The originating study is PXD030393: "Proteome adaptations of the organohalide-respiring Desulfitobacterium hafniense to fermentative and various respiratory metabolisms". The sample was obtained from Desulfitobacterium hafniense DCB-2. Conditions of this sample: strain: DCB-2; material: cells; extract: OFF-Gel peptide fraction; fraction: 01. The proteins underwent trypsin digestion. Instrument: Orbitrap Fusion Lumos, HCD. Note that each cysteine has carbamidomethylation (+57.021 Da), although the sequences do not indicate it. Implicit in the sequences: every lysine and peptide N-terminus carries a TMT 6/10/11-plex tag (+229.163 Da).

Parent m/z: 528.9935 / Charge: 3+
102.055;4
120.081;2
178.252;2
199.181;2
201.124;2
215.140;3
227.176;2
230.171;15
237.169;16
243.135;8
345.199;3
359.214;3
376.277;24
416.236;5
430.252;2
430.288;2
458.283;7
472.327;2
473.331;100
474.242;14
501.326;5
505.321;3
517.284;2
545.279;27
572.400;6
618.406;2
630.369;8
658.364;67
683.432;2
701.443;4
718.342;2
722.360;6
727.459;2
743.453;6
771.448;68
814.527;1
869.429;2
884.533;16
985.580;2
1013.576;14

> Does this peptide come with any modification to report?
Modifications to report: none.

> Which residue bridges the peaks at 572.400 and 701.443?
The gap equals 129.043 and corresponds to glutamate (E), which has a residue mass of 129.043.

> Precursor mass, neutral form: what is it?
The m/z less the proton mass (1.00728), all multiplied by 3, is 1583.959 Da.

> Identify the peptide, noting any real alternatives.
EDALLLEVPK
How sure: secure
Runners-up: none in contention

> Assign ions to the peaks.
immonium E at 102.06, LL-CO internal at 199.18, LE-CO internal at 215.14, LL internal at 227.18, cleaved tag at 230.17, y2++ at 237.17, LE internal at 243.14, b1 at 359.21, y1 at 376.28, y2 at 473.33, b2 at 474.24, a3 at 517.28, b3 at 545.28, y3 at 572.40, a4 at 630.37, b4 at 658.36, y4-H2O at 683.43, y4 at 701.44, a5 at 743.45, b5 at 771.45, y5 at 814.53, b6 at 884.53, a7 at 985.58, b7 at 1013.58